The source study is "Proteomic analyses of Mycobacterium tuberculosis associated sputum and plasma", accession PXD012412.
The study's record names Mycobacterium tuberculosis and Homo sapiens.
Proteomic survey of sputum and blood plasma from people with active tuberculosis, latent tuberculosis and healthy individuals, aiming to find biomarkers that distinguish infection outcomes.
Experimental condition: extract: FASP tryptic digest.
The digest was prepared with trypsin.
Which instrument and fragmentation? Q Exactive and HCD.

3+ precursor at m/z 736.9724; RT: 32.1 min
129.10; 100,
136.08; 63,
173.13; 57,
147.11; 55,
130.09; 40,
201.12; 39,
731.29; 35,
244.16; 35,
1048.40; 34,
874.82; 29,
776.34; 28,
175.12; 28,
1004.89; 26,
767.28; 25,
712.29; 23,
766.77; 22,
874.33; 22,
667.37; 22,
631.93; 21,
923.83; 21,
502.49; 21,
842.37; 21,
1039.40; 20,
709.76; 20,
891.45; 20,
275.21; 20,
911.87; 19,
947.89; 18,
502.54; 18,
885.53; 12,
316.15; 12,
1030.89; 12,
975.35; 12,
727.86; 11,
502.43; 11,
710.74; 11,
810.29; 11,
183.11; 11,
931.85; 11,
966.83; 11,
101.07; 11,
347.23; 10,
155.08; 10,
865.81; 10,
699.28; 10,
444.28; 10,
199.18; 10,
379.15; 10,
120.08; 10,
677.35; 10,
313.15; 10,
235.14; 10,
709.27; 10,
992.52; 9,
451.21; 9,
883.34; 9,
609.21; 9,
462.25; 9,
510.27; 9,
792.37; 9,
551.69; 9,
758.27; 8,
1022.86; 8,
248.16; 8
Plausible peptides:
- LSDAGQYLC[Carbamidomethyl]QAGDDSNSNKK + a calcium ion in place of two protons (+37.947 Da) (site open) (0.40)
- something else (0.60)
Neutral mass: 2207.895 Da
Fragment matches: 101.07 (Q immonium); 129.10 (y1-18); 130.09 (y1-17); 136.08 (Y immonium); 147.11 (y1); 173.13 (a2); 183.11 (b2-18); 201.12 (b2); 275.21 (y2); 316.15 (b3); 631.93 (y17(3+)); 677.35 (y6); 699.28 (y19(3+)); 731.29 (precursor-17(3+)); 792.37 (y7); 874.33 (y15-18(2+)); 874.82 (y15-17(2+)); 883.34 (y15(2+)); 911.87 (y16(2+)); 1004.89 (y18(2+)); 1039.40 (y19-18(2+)); 1048.40 (y19(2+))